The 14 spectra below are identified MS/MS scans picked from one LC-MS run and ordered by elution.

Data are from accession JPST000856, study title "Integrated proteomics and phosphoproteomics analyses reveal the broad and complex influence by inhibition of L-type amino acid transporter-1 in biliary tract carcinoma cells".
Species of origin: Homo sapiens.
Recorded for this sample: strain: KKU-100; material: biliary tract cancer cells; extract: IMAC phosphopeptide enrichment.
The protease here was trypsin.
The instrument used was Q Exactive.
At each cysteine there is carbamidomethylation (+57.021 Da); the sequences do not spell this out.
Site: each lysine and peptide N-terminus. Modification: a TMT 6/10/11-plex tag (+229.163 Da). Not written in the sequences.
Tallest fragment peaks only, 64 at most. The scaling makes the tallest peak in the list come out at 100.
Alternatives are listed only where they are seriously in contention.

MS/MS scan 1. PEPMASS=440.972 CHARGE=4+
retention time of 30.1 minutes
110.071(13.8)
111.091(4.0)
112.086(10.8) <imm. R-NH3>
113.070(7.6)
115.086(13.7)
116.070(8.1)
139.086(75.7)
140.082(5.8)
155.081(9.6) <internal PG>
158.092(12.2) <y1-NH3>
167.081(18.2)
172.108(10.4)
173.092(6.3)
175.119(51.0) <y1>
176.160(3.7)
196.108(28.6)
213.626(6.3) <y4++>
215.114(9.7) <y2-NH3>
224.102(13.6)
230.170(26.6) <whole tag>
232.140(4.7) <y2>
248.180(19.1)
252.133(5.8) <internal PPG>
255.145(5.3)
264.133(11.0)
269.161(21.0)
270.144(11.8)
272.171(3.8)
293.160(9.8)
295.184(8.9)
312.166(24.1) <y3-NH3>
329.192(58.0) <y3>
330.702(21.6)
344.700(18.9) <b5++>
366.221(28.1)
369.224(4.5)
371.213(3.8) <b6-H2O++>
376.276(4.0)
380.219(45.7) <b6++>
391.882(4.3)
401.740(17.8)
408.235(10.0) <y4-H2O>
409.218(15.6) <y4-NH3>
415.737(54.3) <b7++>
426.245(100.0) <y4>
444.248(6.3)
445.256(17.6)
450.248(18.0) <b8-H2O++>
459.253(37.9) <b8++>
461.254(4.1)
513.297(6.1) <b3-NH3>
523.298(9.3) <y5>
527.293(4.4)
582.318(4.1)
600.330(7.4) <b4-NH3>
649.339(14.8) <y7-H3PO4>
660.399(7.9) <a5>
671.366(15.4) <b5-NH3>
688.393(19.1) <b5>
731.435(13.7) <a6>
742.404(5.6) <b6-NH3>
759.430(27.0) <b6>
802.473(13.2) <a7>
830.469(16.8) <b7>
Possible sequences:
1. RGSSAAASPGS[+79.9663]PPPGR - 90%
2. RGSSAAAS[+79.9663]PGSPPPGR - 10%
The peaks do not settle the modification site.
Calculated mass: 1759.8570 Da; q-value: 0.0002; Protein's organism: Homo sapiens

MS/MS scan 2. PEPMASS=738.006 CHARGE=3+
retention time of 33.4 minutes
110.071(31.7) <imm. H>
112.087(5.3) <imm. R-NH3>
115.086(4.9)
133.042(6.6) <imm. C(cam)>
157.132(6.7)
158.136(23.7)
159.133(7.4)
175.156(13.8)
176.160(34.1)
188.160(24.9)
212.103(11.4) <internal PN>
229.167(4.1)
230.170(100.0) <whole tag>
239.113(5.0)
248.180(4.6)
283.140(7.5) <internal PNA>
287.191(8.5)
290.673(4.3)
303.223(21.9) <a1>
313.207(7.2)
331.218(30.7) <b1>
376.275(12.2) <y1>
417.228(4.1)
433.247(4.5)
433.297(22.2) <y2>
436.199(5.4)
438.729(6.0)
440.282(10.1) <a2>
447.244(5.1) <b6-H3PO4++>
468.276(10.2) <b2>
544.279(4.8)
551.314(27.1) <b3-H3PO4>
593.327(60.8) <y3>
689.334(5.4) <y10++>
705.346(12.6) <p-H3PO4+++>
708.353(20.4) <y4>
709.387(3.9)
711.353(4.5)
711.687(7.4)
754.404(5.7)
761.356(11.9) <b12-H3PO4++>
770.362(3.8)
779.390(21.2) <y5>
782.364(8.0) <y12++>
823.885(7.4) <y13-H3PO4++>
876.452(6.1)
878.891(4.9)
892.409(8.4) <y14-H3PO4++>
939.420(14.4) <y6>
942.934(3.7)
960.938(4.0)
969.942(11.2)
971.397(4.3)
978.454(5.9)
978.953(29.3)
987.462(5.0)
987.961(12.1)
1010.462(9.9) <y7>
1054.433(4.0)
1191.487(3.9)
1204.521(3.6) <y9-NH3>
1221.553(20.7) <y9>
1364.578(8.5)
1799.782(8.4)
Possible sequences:
1. THT[+79.9663]GERPNACADCGK - 99%
Calculated mass: 2210.9968 Da; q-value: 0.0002; Protein's organism: Homo sapiens

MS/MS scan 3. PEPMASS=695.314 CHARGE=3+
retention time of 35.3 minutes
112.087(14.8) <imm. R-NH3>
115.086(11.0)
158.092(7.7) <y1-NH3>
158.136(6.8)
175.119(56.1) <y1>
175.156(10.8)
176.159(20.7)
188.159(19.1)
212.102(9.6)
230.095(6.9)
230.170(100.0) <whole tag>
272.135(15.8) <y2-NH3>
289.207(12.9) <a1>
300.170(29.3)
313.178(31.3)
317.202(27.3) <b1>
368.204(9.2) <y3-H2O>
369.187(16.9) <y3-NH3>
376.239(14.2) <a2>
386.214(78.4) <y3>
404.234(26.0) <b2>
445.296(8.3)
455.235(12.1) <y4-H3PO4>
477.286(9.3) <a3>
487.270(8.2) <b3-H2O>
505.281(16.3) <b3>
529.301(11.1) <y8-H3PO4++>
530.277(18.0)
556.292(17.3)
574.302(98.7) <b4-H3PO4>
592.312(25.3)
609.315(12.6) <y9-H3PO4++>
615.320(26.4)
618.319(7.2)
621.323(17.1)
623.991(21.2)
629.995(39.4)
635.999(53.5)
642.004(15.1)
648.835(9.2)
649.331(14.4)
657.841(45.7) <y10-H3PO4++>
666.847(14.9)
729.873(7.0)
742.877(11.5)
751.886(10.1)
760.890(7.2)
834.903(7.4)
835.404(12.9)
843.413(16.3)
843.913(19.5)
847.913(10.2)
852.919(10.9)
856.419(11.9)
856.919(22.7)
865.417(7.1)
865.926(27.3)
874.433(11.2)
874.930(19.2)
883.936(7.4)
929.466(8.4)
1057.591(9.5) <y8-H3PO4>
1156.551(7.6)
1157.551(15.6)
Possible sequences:
1. SSTS[+79.9663]PCGTSKS[+79.9663]PNR - 95%
Calculated mass: 2082.9212 Da; Protein's organism: Homo sapiens

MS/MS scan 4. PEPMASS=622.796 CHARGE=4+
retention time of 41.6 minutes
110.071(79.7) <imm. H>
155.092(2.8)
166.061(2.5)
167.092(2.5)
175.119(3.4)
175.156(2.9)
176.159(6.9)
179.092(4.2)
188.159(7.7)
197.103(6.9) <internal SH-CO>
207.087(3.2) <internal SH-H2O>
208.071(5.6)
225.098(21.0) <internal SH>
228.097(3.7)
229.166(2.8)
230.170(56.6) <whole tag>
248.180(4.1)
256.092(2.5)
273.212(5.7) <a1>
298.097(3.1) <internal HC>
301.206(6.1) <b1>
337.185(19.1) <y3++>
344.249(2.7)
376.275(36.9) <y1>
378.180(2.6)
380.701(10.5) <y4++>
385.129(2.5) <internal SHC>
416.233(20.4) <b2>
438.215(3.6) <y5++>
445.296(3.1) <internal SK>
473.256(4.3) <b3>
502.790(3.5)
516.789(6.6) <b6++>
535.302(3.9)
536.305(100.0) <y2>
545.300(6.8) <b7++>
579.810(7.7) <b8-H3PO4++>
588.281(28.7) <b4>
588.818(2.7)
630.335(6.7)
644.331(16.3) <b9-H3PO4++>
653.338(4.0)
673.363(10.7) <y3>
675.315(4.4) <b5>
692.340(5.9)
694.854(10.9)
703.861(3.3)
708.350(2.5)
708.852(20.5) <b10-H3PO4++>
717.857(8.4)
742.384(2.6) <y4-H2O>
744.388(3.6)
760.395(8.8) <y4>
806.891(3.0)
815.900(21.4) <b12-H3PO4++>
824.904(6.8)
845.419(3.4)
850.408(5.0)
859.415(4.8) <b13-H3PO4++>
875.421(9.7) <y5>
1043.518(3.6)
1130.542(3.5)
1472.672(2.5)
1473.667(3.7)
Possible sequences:
1. ADGDSKGS[+79.9663]EEVDSHCK - 99%
Calculated mass: 2487.1557 Da; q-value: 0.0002; Protein's organism: Homo sapiens

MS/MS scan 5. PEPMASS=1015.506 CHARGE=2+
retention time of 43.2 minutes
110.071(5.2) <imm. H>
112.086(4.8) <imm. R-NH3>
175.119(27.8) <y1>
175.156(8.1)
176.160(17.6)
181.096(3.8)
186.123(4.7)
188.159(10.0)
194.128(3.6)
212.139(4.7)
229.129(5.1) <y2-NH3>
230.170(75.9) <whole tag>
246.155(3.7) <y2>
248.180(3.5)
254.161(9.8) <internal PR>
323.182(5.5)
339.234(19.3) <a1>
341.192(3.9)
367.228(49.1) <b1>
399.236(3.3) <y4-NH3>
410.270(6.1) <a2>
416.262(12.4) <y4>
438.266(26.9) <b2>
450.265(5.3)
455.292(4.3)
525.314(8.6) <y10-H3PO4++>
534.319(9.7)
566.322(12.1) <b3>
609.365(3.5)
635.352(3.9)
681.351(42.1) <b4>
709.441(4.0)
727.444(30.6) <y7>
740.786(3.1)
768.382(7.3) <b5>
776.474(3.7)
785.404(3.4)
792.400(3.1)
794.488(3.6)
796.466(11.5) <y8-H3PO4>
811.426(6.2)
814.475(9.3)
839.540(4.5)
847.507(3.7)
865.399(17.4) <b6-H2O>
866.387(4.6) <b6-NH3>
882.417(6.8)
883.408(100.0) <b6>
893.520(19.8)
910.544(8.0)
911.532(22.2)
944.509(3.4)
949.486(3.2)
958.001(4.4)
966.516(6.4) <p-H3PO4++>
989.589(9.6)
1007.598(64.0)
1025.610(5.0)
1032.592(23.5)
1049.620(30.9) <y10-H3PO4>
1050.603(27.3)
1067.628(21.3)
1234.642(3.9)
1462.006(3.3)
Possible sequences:
1. HAQDSDPRS[+79.9663]PTLGIAR - 98%
Calculated mass: 2028.9945 Da; Protein's organism: Homo sapiens

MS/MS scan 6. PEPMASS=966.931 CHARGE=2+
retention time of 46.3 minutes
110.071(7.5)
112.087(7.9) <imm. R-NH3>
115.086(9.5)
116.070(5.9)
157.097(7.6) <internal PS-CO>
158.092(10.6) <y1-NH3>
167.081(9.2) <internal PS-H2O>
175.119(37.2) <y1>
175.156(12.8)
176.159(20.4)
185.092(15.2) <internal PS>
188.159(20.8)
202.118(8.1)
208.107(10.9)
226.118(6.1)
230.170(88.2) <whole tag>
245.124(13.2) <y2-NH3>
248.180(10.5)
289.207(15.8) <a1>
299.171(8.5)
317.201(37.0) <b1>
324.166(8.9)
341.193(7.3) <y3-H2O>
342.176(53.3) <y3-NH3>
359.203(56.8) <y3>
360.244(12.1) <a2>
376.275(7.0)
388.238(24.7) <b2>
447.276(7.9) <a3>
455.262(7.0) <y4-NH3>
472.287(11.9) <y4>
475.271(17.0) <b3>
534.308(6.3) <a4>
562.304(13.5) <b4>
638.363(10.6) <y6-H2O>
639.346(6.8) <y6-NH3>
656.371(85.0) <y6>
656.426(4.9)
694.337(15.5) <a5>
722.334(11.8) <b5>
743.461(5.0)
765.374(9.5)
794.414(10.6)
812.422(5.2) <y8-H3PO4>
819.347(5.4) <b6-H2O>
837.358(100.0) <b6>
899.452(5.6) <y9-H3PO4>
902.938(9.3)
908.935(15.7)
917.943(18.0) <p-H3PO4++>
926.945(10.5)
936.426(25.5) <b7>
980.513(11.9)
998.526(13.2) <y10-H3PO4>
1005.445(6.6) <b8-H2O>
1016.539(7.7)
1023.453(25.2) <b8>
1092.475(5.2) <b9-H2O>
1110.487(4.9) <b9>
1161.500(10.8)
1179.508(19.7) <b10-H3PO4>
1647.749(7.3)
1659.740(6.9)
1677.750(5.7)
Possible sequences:
1. SASSCDVSSS[+79.9663]PSLPSR - 95%
Calculated mass: 1931.8499 Da; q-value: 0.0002; Protein's organism: Homo sapiens

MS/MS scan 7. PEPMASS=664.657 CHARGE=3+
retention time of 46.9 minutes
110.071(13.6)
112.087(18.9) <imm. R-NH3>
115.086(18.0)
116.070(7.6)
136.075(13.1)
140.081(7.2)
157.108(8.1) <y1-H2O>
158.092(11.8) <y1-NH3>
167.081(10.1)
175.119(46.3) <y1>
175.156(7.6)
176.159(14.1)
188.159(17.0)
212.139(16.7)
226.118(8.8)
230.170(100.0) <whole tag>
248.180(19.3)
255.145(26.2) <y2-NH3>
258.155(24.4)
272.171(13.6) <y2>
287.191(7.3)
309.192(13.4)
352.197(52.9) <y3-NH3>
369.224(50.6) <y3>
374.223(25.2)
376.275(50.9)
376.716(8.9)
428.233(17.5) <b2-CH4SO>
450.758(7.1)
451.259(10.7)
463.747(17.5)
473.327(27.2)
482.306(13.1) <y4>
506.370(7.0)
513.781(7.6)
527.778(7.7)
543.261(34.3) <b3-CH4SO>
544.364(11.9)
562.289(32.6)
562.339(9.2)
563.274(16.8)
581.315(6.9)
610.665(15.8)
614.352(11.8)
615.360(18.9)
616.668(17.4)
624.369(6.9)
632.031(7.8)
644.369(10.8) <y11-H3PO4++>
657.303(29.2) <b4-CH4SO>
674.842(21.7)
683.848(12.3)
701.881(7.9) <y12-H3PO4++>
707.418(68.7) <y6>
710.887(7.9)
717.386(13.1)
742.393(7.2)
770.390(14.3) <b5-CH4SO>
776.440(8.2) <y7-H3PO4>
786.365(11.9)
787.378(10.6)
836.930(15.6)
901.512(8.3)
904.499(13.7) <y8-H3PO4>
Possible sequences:
1. M[+15.9949]DDNLRQS[+79.9663]PQLPPR - 99%
Calculated mass: 1990.9499 Da; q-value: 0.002; Protein's organism: Homo sapiens

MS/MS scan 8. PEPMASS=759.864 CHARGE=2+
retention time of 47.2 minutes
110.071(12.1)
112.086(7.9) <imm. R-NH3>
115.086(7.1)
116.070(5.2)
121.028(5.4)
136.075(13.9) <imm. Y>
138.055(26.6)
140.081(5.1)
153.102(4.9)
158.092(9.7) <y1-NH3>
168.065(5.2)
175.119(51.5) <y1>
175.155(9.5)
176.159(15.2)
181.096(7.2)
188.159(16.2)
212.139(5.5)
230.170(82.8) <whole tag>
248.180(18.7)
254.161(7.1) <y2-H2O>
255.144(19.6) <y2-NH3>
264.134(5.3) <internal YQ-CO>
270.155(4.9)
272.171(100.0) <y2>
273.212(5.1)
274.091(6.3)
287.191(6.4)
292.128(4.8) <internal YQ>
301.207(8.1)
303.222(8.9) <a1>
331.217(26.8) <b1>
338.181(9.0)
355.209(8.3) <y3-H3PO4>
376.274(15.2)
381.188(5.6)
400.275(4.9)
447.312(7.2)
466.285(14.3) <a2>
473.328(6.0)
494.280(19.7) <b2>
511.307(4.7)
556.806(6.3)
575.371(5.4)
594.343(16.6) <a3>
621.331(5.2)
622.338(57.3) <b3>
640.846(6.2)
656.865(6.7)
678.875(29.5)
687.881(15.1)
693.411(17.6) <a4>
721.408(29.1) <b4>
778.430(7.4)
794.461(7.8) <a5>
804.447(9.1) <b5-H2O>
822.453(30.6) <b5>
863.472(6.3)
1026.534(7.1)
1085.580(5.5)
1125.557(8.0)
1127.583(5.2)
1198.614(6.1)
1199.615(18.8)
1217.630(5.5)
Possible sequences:
1. TYQVTPM[+15.9949]T[+79.9663]PR - 99%
Calculated mass: 1517.7152 Da; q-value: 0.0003; Protein's organism: Homo sapiens

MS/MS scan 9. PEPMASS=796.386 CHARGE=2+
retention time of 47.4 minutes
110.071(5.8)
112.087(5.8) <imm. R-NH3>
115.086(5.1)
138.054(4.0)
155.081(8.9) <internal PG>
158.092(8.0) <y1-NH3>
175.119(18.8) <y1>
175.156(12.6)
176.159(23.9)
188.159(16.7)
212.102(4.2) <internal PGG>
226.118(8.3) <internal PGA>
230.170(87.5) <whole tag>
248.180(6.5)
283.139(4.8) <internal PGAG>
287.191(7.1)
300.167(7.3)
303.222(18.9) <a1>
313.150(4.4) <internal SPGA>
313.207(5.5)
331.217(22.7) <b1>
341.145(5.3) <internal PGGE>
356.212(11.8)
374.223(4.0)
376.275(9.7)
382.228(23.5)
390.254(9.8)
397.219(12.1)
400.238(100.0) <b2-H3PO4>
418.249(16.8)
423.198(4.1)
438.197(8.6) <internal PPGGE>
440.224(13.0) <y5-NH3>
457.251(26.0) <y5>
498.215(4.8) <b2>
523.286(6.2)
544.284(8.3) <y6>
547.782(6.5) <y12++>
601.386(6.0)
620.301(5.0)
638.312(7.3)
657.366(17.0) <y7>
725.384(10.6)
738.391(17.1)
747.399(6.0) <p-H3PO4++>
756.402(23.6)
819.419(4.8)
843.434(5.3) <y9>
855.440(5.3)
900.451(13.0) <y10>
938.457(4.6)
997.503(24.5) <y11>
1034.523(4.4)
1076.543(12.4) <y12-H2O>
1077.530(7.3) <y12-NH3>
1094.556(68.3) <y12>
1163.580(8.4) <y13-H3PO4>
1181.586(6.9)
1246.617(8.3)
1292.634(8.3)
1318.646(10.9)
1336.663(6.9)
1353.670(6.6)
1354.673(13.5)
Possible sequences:
1. TS[+79.9663]PPGGELSPGAGR - 98%
Calculated mass: 1590.7606 Da; Protein's organism: Homo sapiens

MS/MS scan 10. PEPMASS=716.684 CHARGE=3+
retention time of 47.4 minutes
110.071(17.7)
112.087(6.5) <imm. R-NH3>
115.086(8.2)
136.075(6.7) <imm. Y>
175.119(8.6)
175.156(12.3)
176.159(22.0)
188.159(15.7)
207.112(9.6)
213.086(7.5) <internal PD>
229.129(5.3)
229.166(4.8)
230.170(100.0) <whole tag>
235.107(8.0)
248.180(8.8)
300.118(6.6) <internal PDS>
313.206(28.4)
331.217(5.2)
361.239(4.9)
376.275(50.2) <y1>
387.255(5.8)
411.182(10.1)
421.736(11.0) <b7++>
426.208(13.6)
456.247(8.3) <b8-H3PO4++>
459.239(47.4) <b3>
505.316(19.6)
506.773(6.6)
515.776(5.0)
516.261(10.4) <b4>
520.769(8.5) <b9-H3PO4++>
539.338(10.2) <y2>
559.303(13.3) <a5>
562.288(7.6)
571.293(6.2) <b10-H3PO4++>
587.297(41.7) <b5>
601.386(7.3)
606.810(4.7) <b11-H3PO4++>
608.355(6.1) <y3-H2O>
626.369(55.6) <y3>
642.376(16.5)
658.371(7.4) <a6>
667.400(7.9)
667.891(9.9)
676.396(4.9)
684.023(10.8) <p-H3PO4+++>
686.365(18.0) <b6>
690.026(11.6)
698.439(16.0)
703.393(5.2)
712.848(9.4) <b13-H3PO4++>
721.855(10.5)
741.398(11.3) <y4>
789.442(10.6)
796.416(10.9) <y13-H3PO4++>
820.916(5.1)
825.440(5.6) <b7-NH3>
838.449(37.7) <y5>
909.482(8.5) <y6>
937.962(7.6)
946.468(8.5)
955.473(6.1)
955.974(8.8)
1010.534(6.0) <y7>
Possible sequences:
1. GGDGAVRS[+79.9663]ETAPDSYK - 99%
Calculated mass: 2147.0302 Da; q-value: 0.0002; Protein's organism: Homo sapiens

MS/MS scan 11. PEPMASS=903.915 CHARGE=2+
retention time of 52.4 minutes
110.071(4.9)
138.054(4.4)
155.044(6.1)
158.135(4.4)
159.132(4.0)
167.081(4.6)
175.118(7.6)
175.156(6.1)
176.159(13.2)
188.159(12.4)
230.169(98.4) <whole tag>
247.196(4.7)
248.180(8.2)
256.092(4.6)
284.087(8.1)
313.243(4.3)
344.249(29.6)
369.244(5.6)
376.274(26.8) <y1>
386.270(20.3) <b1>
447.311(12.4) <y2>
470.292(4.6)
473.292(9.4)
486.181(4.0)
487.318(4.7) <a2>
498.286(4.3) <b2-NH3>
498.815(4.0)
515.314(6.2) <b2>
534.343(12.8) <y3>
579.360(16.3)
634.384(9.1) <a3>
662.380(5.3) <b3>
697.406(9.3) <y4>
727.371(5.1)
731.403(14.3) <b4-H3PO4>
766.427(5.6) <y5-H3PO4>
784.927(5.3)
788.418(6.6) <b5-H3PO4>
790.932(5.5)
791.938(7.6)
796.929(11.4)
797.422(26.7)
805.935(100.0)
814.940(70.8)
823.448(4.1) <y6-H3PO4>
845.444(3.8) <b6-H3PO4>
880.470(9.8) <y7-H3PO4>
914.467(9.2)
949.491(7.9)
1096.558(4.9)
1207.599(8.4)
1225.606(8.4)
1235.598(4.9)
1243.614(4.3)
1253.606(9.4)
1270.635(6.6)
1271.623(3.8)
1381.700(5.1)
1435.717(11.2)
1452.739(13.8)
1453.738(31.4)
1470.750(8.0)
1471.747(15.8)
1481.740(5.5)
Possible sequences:
1. REFS[+79.9663]GGS[+79.9663]YSAK - 99%
Calculated mass: 1805.8156 Da; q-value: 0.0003; Protein's organism: Homo sapiens

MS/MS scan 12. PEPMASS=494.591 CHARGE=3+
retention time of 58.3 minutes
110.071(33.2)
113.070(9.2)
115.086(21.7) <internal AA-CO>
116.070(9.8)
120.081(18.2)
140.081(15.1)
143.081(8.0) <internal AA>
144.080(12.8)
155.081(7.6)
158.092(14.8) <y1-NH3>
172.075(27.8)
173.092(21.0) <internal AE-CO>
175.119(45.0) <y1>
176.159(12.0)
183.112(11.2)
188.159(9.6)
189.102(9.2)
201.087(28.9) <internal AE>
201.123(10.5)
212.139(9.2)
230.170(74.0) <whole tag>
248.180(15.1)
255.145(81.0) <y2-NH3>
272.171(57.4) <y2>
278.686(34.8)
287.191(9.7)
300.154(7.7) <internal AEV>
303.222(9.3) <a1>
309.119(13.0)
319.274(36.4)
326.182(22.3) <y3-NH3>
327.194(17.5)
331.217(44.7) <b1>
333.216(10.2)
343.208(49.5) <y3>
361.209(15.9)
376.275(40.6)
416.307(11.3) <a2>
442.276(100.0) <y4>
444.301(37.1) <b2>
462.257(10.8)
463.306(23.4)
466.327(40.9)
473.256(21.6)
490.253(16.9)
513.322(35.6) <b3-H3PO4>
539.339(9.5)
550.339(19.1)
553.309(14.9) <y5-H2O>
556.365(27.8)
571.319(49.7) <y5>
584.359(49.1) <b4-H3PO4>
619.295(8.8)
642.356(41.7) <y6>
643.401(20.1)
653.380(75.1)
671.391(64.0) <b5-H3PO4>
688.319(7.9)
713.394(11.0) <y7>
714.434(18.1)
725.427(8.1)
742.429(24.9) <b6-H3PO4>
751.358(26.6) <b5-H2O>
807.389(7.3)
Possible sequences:
1. TLS[+79.9663]ASAAEVAPR - 95%
Calculated mass: 1480.7490 Da; Protein's organism: Homo sapiens

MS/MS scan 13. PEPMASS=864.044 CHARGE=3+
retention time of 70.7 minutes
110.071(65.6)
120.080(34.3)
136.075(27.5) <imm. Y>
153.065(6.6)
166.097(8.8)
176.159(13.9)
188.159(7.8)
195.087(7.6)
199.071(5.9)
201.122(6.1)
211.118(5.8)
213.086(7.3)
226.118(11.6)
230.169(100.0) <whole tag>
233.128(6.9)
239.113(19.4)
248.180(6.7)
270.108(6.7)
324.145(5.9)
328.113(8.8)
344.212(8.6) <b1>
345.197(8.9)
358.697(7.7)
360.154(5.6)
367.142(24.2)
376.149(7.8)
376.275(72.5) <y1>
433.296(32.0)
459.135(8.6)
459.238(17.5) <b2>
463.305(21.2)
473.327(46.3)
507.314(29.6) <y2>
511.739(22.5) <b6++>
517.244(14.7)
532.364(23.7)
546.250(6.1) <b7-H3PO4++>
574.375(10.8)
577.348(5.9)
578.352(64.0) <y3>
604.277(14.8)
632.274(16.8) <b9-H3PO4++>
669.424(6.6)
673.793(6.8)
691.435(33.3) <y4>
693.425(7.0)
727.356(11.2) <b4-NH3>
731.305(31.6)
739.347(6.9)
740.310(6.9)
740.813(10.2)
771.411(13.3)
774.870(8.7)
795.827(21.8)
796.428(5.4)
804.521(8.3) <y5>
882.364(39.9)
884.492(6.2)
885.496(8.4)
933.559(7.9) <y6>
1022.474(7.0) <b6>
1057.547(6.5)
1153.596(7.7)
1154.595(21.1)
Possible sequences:
1. NDREYDS[+79.9663]GDT[+79.9663]DEIIAMK - 99%
Calculated mass: 2589.1113 Da; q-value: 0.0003; Protein's organism: Homo sapiens

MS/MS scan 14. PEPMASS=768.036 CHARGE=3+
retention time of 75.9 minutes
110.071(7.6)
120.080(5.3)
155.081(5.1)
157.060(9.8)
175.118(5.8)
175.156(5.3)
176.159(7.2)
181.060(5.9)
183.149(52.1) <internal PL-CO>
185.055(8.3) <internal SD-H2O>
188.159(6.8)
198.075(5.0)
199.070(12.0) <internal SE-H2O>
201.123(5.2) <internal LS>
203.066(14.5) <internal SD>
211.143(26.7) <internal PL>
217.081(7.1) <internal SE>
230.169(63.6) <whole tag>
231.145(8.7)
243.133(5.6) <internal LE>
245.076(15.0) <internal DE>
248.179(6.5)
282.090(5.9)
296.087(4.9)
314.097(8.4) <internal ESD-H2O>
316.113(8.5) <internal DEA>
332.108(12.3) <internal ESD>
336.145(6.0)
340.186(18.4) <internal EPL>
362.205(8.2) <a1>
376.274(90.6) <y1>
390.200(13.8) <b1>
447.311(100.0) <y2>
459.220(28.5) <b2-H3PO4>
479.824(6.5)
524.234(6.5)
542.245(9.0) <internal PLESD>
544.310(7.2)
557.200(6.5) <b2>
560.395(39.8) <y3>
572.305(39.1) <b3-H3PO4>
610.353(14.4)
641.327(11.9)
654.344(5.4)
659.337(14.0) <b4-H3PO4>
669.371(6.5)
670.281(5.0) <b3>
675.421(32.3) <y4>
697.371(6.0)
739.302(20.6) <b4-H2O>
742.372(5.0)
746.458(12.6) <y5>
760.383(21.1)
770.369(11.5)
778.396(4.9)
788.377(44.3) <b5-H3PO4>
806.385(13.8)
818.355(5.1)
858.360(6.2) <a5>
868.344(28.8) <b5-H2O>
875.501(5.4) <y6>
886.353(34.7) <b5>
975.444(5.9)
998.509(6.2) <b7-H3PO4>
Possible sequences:
1. CS[+79.9663]LSEPLESDEADLAK - 99%
Calculated mass: 2301.0853 Da; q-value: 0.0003; Protein's organism: Homo sapiens